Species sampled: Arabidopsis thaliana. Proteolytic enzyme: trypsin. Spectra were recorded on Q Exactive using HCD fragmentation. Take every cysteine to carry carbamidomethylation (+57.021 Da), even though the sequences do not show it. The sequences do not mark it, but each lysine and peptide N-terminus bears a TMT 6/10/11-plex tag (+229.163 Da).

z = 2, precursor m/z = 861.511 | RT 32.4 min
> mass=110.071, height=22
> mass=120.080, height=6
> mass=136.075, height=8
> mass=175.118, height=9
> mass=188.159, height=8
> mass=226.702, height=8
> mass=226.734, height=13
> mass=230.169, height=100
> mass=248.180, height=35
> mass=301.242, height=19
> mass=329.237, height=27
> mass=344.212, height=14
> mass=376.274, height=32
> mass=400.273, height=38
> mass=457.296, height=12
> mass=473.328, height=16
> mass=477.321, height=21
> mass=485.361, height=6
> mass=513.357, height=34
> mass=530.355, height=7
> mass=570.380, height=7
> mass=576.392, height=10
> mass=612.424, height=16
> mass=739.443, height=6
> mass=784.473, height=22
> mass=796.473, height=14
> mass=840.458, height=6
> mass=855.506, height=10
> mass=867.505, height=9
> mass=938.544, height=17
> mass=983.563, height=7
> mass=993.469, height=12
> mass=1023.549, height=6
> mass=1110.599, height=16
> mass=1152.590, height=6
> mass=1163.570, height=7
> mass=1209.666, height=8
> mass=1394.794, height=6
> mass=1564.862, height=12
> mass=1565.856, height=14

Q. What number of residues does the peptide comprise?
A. It contains 13 residues.

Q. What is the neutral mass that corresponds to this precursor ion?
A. Computed: 1721.007 Da. Method: (m/z − 1.00728) × 2.

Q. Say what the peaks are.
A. [(376.274, "y1 +K"), (477.321, "y2 +T"), (576.392, "y3 +V"), (739.443, "y4 +Y"), (796.473, "y5 +G"), (867.505, "y6 +A"), (938.544, "y7 +A"), (1110.599, "y9 +GD"), (1209.666, "y10 +V"), (329.237, "b1 +V"), (400.273, "b2 +A"), (513.357, "b3 +L"), (612.424, "b4 +V"), (784.473, "b6 +GD"), (855.506, "b7 +A"), (983.563, "b9 +AG"), (301.242, "a1"), (485.361, "a3"), (136.075, "imm Y"), (230.169, "cleaved tag")]

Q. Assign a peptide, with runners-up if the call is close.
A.
* VALVGDAAGYVTK (prob. 99%)

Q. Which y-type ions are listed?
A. y1, y2, y3, y4, y5, y6, y7, y9 and y10.